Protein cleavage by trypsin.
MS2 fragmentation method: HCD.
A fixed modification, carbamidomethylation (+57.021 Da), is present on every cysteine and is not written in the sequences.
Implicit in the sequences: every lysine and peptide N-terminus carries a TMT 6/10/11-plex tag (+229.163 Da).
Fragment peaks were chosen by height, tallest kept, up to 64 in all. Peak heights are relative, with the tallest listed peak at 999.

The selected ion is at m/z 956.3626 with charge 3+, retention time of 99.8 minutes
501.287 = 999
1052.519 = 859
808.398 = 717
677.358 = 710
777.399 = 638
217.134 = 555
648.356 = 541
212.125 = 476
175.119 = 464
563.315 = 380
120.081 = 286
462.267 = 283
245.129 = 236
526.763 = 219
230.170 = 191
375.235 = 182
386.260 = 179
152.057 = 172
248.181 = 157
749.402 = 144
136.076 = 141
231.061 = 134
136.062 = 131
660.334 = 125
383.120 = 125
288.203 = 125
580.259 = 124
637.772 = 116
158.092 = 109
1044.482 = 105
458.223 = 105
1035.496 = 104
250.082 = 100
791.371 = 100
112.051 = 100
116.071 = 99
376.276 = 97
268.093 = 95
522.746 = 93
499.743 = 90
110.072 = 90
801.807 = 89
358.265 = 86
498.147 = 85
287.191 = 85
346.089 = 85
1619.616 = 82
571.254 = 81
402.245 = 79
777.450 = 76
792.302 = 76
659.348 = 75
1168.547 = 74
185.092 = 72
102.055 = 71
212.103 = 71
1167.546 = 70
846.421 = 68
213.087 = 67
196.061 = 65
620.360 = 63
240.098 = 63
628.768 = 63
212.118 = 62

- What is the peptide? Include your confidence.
  * GVDFES[Phospho]S[Phospho]EDDDDDPFMNTSSLR [almost certain]

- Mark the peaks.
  {"b3": 501.29, "y9": 1052.52, "y7": 808.40, "y6": 677.36, "b5": 777.40, "internal-PF-CO": 217.13, "b4": 648.36, "y1": 175.12, "y5": 563.32, "imm. F": 120.08, "y4": 462.27, "internal-PF": 245.13, "y9++": 526.76, "tag ion": 230.17, "y3": 375.24, "b2": 386.26, "a5": 749.40, "internal-DD": 231.06, "y6-NH3": 660.33, "y2": 288.20, "y1-NH3": 158.09, "y9-NH3": 1035.50, "y7-NH3": 791.37, "a2": 358.27, "b1": 287.19, "internal-DDD": 346.09, "y6-H2O": 659.35, "y10 13C": 1168.55, "internal-DP-CO": 185.09, "imm. E": 102.06, "y10": 1167.55, "b6-H3PO4": 846.42, "internal-DP": 213.09, "a4": 620.36}

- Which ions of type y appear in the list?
  y1, y2, y3, y4, y5, y6, y7, y9 and y10.